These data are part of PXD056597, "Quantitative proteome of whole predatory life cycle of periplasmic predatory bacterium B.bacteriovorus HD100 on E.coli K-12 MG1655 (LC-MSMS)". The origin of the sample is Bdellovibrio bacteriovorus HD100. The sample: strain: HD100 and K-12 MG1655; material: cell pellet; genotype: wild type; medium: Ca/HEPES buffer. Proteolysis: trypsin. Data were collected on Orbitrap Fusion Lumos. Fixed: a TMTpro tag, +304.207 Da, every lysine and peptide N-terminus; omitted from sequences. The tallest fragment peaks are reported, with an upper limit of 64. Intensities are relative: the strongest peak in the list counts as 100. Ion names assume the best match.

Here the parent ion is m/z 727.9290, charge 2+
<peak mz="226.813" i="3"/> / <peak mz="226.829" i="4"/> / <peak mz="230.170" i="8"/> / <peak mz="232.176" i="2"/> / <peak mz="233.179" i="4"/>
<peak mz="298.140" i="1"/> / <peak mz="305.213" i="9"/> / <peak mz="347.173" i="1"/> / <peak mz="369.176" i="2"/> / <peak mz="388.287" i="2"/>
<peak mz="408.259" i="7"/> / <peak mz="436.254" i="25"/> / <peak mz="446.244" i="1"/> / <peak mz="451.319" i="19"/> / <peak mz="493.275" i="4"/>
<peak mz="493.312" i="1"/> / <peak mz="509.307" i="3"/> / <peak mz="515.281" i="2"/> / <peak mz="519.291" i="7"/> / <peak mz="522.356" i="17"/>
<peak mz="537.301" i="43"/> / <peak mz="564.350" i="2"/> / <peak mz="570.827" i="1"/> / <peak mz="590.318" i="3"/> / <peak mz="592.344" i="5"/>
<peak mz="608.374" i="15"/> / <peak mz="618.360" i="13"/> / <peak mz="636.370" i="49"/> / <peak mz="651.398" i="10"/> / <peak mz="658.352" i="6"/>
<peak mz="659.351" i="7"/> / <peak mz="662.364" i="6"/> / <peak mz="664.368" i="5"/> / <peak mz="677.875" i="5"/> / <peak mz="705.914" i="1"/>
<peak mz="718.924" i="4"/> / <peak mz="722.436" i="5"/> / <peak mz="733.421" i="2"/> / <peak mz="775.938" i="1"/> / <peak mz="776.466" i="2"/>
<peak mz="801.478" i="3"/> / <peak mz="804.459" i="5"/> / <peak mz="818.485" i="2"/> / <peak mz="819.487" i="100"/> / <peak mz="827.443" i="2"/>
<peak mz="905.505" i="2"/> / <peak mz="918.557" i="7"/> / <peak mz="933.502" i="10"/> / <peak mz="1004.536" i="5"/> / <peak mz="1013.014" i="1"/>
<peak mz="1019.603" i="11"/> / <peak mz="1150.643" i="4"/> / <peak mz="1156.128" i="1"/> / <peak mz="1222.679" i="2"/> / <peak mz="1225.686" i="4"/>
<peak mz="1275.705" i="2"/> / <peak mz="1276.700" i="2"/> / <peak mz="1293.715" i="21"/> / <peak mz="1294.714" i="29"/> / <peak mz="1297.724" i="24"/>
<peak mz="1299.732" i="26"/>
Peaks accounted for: 451.319 [y1] | 522.356 [y2] | 651.398 [y3] | 722.436 [y4] | 819.487 [y5] | 918.557 [y6] | 1019.603 [y7] | 436.254 [b1] | 537.301 [b2] | 636.370 [b3] | 733.421 [b4] | 804.459 [b5] | 933.502 [b6] | 1004.536 [b7] | 801.478 [y5-H2O] | 519.291 [b2-H2O] | 618.360 [b3-H2O] | 408.259 [a1] | 509.307 [a2] | 608.374 [a3] | 776.466 [a5] | 905.505 [a6] | 718.924 [parent-H2O++] | 298.140 [int(PAE)] | 369.176 [int(PAEA)] | 305.213 [intact tag]
Potential peptides:
* MTVPAEAK, firm
Chemical formula: C52[13C]14H113N11[15N]4O18S; Calculated monoisotopic mass: 1453.8460 Da; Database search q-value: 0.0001; Source protein: Lipopolysaccharide biosynthesis protein (rffA, Q6MLY2); Observed mass: 1453.843 Da; Residues the ladder does not order: none